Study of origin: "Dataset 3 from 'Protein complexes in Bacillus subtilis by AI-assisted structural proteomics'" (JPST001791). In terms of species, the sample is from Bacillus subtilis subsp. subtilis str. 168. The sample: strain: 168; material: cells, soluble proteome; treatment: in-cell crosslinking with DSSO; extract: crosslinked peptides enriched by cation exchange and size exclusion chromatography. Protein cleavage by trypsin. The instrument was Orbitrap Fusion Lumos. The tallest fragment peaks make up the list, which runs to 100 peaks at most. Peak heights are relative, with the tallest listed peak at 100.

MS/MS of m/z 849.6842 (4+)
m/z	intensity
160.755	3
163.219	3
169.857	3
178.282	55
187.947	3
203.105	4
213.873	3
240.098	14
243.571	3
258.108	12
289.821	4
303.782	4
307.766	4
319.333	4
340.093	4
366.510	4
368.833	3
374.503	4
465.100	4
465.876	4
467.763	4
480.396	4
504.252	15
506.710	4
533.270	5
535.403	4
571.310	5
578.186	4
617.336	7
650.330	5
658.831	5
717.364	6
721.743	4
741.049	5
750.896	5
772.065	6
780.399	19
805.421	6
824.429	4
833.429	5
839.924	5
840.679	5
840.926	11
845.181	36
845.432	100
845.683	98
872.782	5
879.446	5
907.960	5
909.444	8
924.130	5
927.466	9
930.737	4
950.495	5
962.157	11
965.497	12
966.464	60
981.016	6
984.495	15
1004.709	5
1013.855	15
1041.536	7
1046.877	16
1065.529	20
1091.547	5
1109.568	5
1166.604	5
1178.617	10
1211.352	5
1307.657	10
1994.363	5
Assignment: EQVGVIHGIAHC[+71.0371]IAFANKEELVGEYLNTNR, high
From protein: Enoyl-[acyl-carrier-protein] reductase [NADH] FabI (fabI, P54616)
Residues: 83-112
Species: Bacillus subtilis
Marked peaks: 504.25 y4, 617.34 y5, 780.40 y6, 909.44 y7, 966.46 y8, 1065.53 y9, 533.27 y9++, 1178.62 y10, 1307.66 y11, 839.92 y14++, 984.50 y17++, 924.13 y24+++, 1013.86 y27+++, 1046.88 y28+++, 258.11 b2, 571.31 b11++, 872.78 b24+++, 240.10 b2-H2O, 907.96 b17-NH3++, 845.18 precursor-H2O++++, 845.43 precursor-NH3++++, 845.68 precursor-NH3++++ iso1